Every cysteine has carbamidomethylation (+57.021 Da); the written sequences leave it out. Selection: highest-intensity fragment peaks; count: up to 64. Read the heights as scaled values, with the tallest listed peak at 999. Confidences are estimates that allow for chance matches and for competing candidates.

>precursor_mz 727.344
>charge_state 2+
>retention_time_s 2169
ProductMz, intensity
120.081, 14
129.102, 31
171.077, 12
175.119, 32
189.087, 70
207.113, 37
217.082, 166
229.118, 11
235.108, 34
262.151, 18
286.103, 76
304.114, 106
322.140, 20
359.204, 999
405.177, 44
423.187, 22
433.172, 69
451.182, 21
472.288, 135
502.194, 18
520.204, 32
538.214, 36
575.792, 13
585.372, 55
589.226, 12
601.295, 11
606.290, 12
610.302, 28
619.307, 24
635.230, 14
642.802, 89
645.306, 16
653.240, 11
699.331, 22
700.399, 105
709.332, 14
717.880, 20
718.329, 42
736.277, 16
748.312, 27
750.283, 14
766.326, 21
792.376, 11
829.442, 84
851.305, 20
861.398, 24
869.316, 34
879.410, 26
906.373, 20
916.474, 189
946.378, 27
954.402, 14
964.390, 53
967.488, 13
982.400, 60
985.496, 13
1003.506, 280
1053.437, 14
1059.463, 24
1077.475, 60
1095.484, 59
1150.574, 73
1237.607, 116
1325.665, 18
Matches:
1. SESFSSEDLIPSR [99%]
Calculated mass: 1452.6733 Da; Explained intensity: 84%; Residues the ladder does not order: S1-E2
What each peak is:
359.204,y3
1003.506,y9
916.474,y8
217.082,b2
472.288,y4
1237.607,y11
304.114,b3
700.399,y6
829.442,y7
286.103,b3-H2O
1150.574,y10
189.087,a2
433.172,b4-H2O
982.400,b9
1077.475,b10-H2O
1095.484,b10
585.372,y5
964.390,b9-H2O
207.113,internal SF-CO
538.214,b5
235.108,internal SF
869.316,b8
175.119,y1
520.204,b5-H2O
610.302,y11-H2O 2+
619.307,y11 2+
423.187,a4
451.182,b4
322.140,internal SFS
851.305,b8-H2O
262.151,y2
736.277,b7-H2O
954.402,a9
120.081,F immonium
985.496,y9-H2O
575.792,y10 2+
229.118,internal DL

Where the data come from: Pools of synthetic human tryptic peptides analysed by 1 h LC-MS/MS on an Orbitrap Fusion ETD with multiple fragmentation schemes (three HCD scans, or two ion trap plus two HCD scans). Sample conditions: run type: standard. Note that fragmentation was by HCD. No biological sample was used; the peptides were synthesised.